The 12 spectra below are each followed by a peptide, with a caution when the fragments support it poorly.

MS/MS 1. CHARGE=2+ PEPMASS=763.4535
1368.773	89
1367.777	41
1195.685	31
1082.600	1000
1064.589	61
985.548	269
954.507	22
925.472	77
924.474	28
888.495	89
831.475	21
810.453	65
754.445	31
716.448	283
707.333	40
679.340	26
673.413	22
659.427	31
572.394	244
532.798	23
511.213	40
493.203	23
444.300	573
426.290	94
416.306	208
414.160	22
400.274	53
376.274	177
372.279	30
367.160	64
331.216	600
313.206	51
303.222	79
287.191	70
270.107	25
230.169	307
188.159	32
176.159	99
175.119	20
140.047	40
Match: (tmt)-TIPPGDGSPVK(tmt) (0.99)
Formula: C63[13C]8H118N14[15N]2O20
Order not fixed by the main ion series: P9-V10
Matched peaks:
1368.773	89 = unassigned
1367.777	41 = unassigned
1195.685	31 = y10+
1082.600	1000 = y9+
1064.589	61 = y9-H2O+
985.548	269 = y8+
954.507	22 = b8+
925.472	77 = unassigned
924.474	28 = unassigned
888.495	89 = y7+
831.475	21 = y6+
810.453	65 = b6+
754.445	31 = prec-H2O++
716.448	283 = y5+
707.333	40 = unassigned
679.340	26 = unassigned
673.413	22 = unassigned
659.427	31 = y4+
572.394	244 = y3+
532.798	23 = y9-H2O++
511.213	40 = int. PPGDGS
493.203	23 = unassigned
444.300	573 = b2+
426.290	94 = b2-H2O+
416.306	208 = a2+
414.160	22 = int. PGDGS
400.274	53 = unassigned
376.274	177 = y1+
372.279	30 = unassigned
367.160	64 = int. PPGD
331.216	600 = b1+
313.206	51 = unassigned
303.222	79 = a1+
287.191	70 = unassigned
270.107	25 = int. PGD
230.169	307 = intact tag
188.159	32 = unassigned
176.159	99 = unassigned
175.119	20 = unassigned
140.047	40 = unassigned

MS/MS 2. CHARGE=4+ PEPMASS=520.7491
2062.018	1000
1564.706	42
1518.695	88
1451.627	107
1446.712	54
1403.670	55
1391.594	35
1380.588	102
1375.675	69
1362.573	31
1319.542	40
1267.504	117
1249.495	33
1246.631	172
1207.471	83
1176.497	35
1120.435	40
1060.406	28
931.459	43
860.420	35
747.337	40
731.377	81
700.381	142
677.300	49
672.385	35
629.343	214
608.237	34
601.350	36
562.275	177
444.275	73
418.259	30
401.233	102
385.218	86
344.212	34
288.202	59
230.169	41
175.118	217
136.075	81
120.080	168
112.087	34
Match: (tmt)-GGGDLALFYIEDC(cam)NLR + a potassium ion in place of a proton (+37.956 Da) (site open) (0.90)
Matched peaks:
2062.018	1000 = unassigned
1564.706	42 = y12+
1518.695	88 = b12+
1451.627	107 = y11+
1446.712	54 = unassigned
1403.670	55 = b11+
1391.594	35 = unassigned
1380.588	102 = y10+
1375.675	69 = a11+
1362.573	31 = y10-H2O+
1319.542	40 = unassigned
1267.504	117 = y9+
1249.495	33 = y9-H2O+
1246.631	172 = unassigned
1207.471	83 = unassigned
1176.497	35 = unassigned
1120.435	40 = y8+
1060.406	28 = unassigned
931.459	43 = unassigned
860.420	35 = unassigned
747.337	40 = unassigned
731.377	81 = unassigned
700.381	142 = b6+
677.300	49 = y5+
672.385	35 = a6+
629.343	214 = b5+
608.237	34 = unassigned
601.350	36 = a5+
562.275	177 = y4+
444.275	73 = unassigned
418.259	30 = unassigned
401.233	102 = b3+
385.218	86 = y3-NH3+
344.212	34 = b2+
288.202	59 = y2+
230.169	41 = intact tag
175.118	217 = y1+
136.075	81 = immonium Y
120.080	168 = immonium F
112.087	34 = immonium R-NH3

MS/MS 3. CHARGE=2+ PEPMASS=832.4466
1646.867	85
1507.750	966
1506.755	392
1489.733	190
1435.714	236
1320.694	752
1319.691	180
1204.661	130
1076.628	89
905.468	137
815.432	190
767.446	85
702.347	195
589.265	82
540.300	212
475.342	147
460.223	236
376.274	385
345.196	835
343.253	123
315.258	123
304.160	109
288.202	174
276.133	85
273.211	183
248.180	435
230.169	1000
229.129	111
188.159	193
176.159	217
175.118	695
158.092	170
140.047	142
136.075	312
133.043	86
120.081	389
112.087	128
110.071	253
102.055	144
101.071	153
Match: (tmt)-N(deam)DELLQSFQLAR (0.99)
Formula: C70[13C]4H119N18[15N]O24
Order not fixed by the main ion series: Q6-A11
Matched peaks:
1646.867	85 = unassigned
1507.750	966 = unassigned
1506.755	392 = unassigned
1489.733	190 = unassigned
1435.714	236 = unassigned
1320.694	752 = unassigned
1319.691	180 = y11+
1204.661	130 = y10+
1076.628	89 = unassigned
905.468	137 = unassigned
815.432	190 = b5+
767.446	85 = unassigned
702.347	195 = b4+
589.265	82 = b3+
540.300	212 = unassigned
475.342	147 = unassigned
460.223	236 = b2+
376.274	385 = unassigned
345.196	835 = b1+
343.253	123 = unassigned
315.258	123 = unassigned
304.160	109 = unassigned
288.202	174 = unassigned
276.133	85 = unassigned
273.211	183 = unassigned
248.180	435 = unassigned
230.169	1000 = intact tag
229.129	111 = y2-NH3+
188.159	193 = unassigned
176.159	217 = unassigned
175.118	695 = y1+
158.092	170 = y1-NH3+
140.047	142 = unassigned
136.075	312 = unassigned
133.043	86 = unassigned
120.081	389 = immonium F
112.087	128 = immonium R-NH3
110.071	253 = unassigned
102.055	144 = immonium E
101.071	153 = immonium Q

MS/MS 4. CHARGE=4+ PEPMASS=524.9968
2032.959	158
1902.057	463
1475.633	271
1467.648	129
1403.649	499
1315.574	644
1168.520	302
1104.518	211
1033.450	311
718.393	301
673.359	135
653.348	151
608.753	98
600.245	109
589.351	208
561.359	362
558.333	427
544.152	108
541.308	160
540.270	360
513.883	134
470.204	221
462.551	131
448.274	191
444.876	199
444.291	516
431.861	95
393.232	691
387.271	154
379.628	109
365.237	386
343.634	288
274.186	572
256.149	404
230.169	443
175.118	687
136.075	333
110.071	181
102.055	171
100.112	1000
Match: (tmt)-YM(ox)LEVNYPMDNGIVR with a calcium ion in place of two protons (+37.947 Da); the site is not settled (0.90)
Matched peaks:
2032.959	158 = unassigned
1902.057	463 = unassigned
1475.633	271 = b10-CH4SO+
1467.648	129 = unassigned
1403.649	499 = unassigned
1315.574	644 = y11+
1168.520	302 = unassigned
1104.518	211 = unassigned
1033.450	311 = unassigned
718.393	301 = b4-CH4SO+
673.359	135 = unassigned
653.348	151 = b3+
608.753	98 = y10++
600.245	109 = y10-NH3++
589.351	208 = b3-CH4SO+
561.359	362 = unassigned
558.333	427 = y5+
544.152	108 = unassigned
541.308	160 = y5-NH3+
540.270	360 = b2+
513.883	134 = unassigned
470.204	221 = y8++
462.551	131 = unassigned
448.274	191 = unassigned
444.876	199 = unassigned
444.291	516 = y4+
431.861	95 = unassigned
393.232	691 = b1+
387.271	154 = y3+
379.628	109 = unassigned
365.237	386 = a1+
343.634	288 = unassigned
274.186	572 = y2+
256.149	404 = unassigned
230.169	443 = intact tag
175.118	687 = y1+
136.075	333 = immonium Y
110.071	181 = unassigned
102.055	171 = immonium E
100.112	1000 = unassigned

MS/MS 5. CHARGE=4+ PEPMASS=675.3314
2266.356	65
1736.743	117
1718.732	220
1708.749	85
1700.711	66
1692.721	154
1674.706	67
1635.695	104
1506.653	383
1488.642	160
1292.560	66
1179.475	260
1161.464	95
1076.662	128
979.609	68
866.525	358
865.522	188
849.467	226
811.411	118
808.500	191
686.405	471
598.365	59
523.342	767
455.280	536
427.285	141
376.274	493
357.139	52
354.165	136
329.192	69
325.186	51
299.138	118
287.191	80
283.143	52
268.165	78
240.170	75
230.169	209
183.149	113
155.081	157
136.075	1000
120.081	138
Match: (tmt)-GPAPSGDGSADIVDETLYYFK(tmt) with a potassium ion in place of a proton (+37.956 Da) (unlocalised) (0.90)
Matched peaks:
2266.356	65 = unassigned
1736.743	117 = b16+
1718.732	220 = b16-H2O+
1708.749	85 = a16+
1700.711	66 = unassigned
1692.721	154 = unassigned
1674.706	67 = unassigned
1635.695	104 = b15+
1506.653	383 = b14+
1488.642	160 = b14-H2O+
1292.560	66 = b12+
1179.475	260 = b11+
1161.464	95 = b11-H2O+
1076.662	128 = unassigned
979.609	68 = unassigned
866.525	358 = unassigned
865.522	188 = unassigned
849.467	226 = y4+
811.411	118 = b7+
808.500	191 = unassigned
686.405	471 = y3+
598.365	59 = unassigned
523.342	767 = y2+
455.280	536 = b3+
427.285	141 = a3+
376.274	493 = y1+
357.139	52 = int. PSGD
354.165	136 = unassigned
329.192	69 = unassigned
325.186	51 = unassigned
299.138	118 = unassigned
287.191	80 = b1+
283.143	52 = unassigned
268.165	78 = unassigned
240.170	75 = unassigned
230.169	209 = intact tag
183.149	113 = unassigned
155.081	157 = unassigned
136.075	1000 = immonium Y
120.081	138 = immonium F

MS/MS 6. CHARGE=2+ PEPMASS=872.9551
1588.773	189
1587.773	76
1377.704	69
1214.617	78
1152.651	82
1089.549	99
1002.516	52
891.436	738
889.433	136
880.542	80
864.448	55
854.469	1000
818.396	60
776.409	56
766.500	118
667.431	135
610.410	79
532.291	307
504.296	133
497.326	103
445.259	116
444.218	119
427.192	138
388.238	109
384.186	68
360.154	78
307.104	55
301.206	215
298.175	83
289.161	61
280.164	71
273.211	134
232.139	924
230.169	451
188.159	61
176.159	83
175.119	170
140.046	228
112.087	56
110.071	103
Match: (tmt)-ASGSPFDPVTLPDGR (0.99)
Formula: C74[13C]4H122N19[15N]O25
Order not fixed by the main ion series: P5-F6, P8-L11, P12-D13
Matched peaks:
1588.773	189 = unassigned
1587.773	76 = unassigned
1377.704	69 = unassigned
1214.617	78 = unassigned
1152.651	82 = unassigned
1089.549	99 = unassigned
1002.516	52 = unassigned
891.436	738 = b7+
889.433	136 = unassigned
880.542	80 = unassigned
864.448	55 = prec-NH3++
854.469	1000 = y8+
818.396	60 = unassigned
776.409	56 = b6+
766.500	118 = unassigned
667.431	135 = unassigned
610.410	79 = unassigned
532.291	307 = b4+
504.296	133 = a4+
497.326	103 = unassigned
445.259	116 = b3+
444.218	119 = y4+
427.192	138 = y4-NH3+
388.238	109 = b2+
384.186	68 = unassigned
360.154	78 = int. PFD
307.104	55 = unassigned
301.206	215 = b1+
298.175	83 = int. PVT
289.161	61 = unassigned
280.164	71 = int. PVT-H2O
273.211	134 = a1+
232.139	924 = y2+
230.169	451 = intact tag
188.159	61 = unassigned
176.159	83 = unassigned
175.119	170 = y1+
140.046	228 = unassigned
112.087	56 = immonium R-NH3
110.071	103 = unassigned

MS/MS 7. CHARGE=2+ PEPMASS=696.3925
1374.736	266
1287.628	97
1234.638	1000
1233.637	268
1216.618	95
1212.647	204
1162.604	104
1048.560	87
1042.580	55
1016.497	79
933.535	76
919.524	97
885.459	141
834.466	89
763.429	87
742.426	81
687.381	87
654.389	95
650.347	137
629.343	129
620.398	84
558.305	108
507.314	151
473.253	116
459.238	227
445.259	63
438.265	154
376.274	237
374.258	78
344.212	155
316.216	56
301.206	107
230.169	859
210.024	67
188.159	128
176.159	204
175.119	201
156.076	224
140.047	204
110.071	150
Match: (tmt)-NDVAIGC(cam)GK(tmt) (0.90)
Formula: C53[13C]8H104N14[15N]2O18S
Order not fixed by the main ion series: G6-G8
Matched peaks:
1374.736	266 = unassigned
1287.628	97 = unassigned
1234.638	1000 = unassigned
1233.637	268 = unassigned
1216.618	95 = unassigned
1212.647	204 = unassigned
1162.604	104 = unassigned
1048.560	87 = y8+
1042.580	55 = unassigned
1016.497	79 = b8+
933.535	76 = y7+
919.524	97 = unassigned
885.459	141 = unassigned
834.466	89 = y6+
763.429	87 = y5+
742.426	81 = b5+
687.381	87 = prec-H2O++
654.389	95 = unassigned
650.347	137 = y4+
629.343	129 = b4+
620.398	84 = unassigned
558.305	108 = b3+
507.314	151 = unassigned
473.253	116 = unassigned
459.238	227 = b2+
445.259	63 = unassigned
438.265	154 = unassigned
376.274	237 = y1+
374.258	78 = unassigned
344.212	155 = b1+
316.216	56 = a1+
301.206	107 = unassigned
230.169	859 = intact tag
210.024	67 = unassigned
188.159	128 = unassigned
176.159	204 = unassigned
175.119	201 = unassigned
156.076	224 = unassigned
140.047	204 = unassigned
110.071	150 = unassigned

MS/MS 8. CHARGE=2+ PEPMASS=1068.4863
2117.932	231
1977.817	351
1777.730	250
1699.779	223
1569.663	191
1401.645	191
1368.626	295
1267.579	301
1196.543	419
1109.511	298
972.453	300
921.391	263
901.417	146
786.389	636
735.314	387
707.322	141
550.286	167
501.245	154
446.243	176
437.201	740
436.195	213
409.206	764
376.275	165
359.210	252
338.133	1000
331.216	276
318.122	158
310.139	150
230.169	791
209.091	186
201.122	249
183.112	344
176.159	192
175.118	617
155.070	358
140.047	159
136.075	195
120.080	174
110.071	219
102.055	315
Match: (tmt)-ESC(cam)EWFLQNFETC(cam)R picked at isotope +1 (0.65); alternatively (tmt)-ESC(cam)EWFLQN(deam)FETC(cam)R (0.05); alternatively none of these (0.30)
Matched peaks (top candidate):
2117.932	231 = unassigned
1977.817	351 = unassigned
1777.730	250 = unassigned
1699.779	223 = unassigned
1569.663	191 = unassigned
1401.645	191 = unassigned
1368.626	295 = unassigned
1267.579	301 = unassigned
1196.543	419 = y9-H2O+
1109.511	298 = unassigned
972.453	300 = unassigned
921.391	263 = b5+
901.417	146 = unassigned
786.389	636 = unassigned
735.314	387 = b4+
707.322	141 = a4+
550.286	167 = unassigned
501.245	154 = unassigned
446.243	176 = b2+
437.201	740 = unassigned
436.195	213 = y3+
409.206	764 = unassigned
376.275	165 = unassigned
359.210	252 = b1+
338.133	1000 = unassigned
331.216	276 = a1+
318.122	158 = y2-NH3+
310.139	150 = unassigned
230.169	791 = intact tag
209.091	186 = unassigned
201.122	249 = unassigned
183.112	344 = unassigned
176.159	192 = unassigned
175.118	617 = y1+
155.070	358 = unassigned
140.047	159 = unassigned
136.075	195 = unassigned
120.080	174 = immonium F
110.071	219 = unassigned
102.055	315 = immonium E

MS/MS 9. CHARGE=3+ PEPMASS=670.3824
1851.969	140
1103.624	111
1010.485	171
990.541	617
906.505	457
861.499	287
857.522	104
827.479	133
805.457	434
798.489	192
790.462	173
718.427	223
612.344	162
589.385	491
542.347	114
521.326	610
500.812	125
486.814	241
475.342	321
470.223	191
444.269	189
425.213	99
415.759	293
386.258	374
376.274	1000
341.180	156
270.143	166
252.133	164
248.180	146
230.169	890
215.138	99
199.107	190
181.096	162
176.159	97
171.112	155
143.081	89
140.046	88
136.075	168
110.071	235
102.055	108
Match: YK(tmt)PTAAEITSENVK(tmt) (0.99)
Formula: C84[13C]8H151N19[15N]2O28
Order not fixed by the main ion series: Y1-K2, P3-A5
Matched peaks:
1851.969	140 = unassigned
1103.624	111 = b8+
1010.485	171 = unassigned
990.541	617 = b7+
906.505	457 = y6+
861.499	287 = b6+
857.522	104 = unassigned
827.479	133 = unassigned
805.457	434 = y5+
798.489	192 = unassigned
790.462	173 = b5+
718.427	223 = y4+
612.344	162 = unassigned
589.385	491 = y3+
542.347	114 = unassigned
521.326	610 = b2+
500.812	125 = unassigned
486.814	241 = unassigned
475.342	321 = y2+
470.223	191 = int. PTAAE
444.269	189 = unassigned
425.213	99 = unassigned
415.759	293 = unassigned
386.258	374 = unassigned
376.274	1000 = y1+
341.180	156 = int. PTAA
270.143	166 = int. PTA
252.133	164 = int. PTA-H2O
248.180	146 = unassigned
230.169	890 = intact tag
215.138	99 = int. IT
199.107	190 = int. PT
181.096	162 = int. PT-H2O
176.159	97 = unassigned
171.112	155 = int. PT-CO
143.081	89 = int. AA
140.046	88 = unassigned
136.075	168 = immonium Y
110.071	235 = unassigned
102.055	108 = immonium E

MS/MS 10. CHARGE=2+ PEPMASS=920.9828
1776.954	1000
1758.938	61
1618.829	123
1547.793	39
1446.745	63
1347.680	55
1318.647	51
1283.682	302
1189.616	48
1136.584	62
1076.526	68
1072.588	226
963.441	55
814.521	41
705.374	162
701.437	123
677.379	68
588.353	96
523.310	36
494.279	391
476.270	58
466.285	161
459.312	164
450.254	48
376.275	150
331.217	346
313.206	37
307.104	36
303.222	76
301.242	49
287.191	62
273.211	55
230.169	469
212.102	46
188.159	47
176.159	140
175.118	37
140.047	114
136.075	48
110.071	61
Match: unidentified

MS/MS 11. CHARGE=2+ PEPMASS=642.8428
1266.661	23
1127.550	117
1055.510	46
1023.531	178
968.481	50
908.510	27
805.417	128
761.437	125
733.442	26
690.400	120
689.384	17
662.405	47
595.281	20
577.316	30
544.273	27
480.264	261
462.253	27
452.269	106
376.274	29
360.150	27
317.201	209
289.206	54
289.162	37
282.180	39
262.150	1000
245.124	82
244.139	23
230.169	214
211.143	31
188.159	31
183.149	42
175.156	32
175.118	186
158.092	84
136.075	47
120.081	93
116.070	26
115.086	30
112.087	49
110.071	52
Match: (tmt)-SYPIAFDSR (0.99)
Formula: C56[13C]4H90N13[15N]O17
Order not fixed by the main ion series: none
Matched peaks:
1266.661	23 = unassigned
1127.550	117 = unassigned
1055.510	46 = unassigned
1023.531	178 = b7+
968.481	50 = y8+
908.510	27 = b6+
805.417	128 = y7+
761.437	125 = b5+
733.442	26 = a5+
690.400	120 = b4+
689.384	17 = unassigned
662.405	47 = a4+
595.281	20 = y5+
577.316	30 = b3+
544.273	27 = int. PIAFD
480.264	261 = b2+
462.253	27 = b2-H2O+
452.269	106 = a2+
376.274	29 = unassigned
360.150	27 = y3-NH3+
317.201	209 = b1+
289.206	54 = a1+
289.162	37 = unassigned
282.180	39 = int. PIA
262.150	1000 = y2+
245.124	82 = y2-NH3+
244.139	23 = y2-H2O+
230.169	214 = intact tag
211.143	31 = int. PI
188.159	31 = unassigned
183.149	42 = int. PI-CO
175.156	32 = unassigned
175.118	186 = y1+
158.092	84 = y1-NH3+
136.075	47 = immonium Y
120.081	93 = immonium F
116.070	26 = unassigned
115.086	30 = unassigned
112.087	49 = immonium R-NH3
110.071	52 = unassigned

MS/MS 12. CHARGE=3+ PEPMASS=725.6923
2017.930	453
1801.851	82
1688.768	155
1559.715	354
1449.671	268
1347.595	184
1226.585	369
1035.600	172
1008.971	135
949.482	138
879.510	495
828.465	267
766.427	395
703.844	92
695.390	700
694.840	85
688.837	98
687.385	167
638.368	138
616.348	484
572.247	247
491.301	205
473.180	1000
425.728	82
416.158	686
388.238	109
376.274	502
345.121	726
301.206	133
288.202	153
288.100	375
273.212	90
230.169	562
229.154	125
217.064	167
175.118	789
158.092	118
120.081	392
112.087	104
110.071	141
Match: (tmt)-ASIDAFDNFDNINLAQR with a sodium ion in place of a proton (+21.982 Da); the site is not settled (0.90)
Matched peaks:
2017.930	453 = unassigned
1801.851	82 = b14+
1688.768	155 = b13+
1559.715	354 = y13+
1449.671	268 = unassigned
1347.595	184 = b10+
1226.585	369 = y10+
1035.600	172 = unassigned
1008.971	135 = unassigned
949.482	138 = b7+
879.510	495 = unassigned
828.465	267 = y7+
766.427	395 = unassigned
703.844	92 = unassigned
695.390	700 = unassigned
694.840	85 = unassigned
688.837	98 = unassigned
687.385	167 = b5+
638.368	138 = unassigned
616.348	484 = b4+
572.247	247 = unassigned
491.301	205 = unassigned
473.180	1000 = unassigned
425.728	82 = unassigned
416.158	686 = unassigned
388.238	109 = b2+
376.274	502 = unassigned
345.121	726 = unassigned
301.206	133 = b1+
288.202	153 = unassigned
288.100	375 = unassigned
273.212	90 = a1+
230.169	562 = intact tag
229.154	125 = unassigned
217.064	167 = unassigned
175.118	789 = y1+
158.092	118 = y1-NH3+
120.081	392 = immonium F
112.087	104 = immonium R-NH3
110.071	141 = unassigned

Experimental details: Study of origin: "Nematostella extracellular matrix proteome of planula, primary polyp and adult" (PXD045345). Sample from Nematostella vectensis. Proteins were cut into peptides with trypsin. What were the spectra measured on? Q Exactive.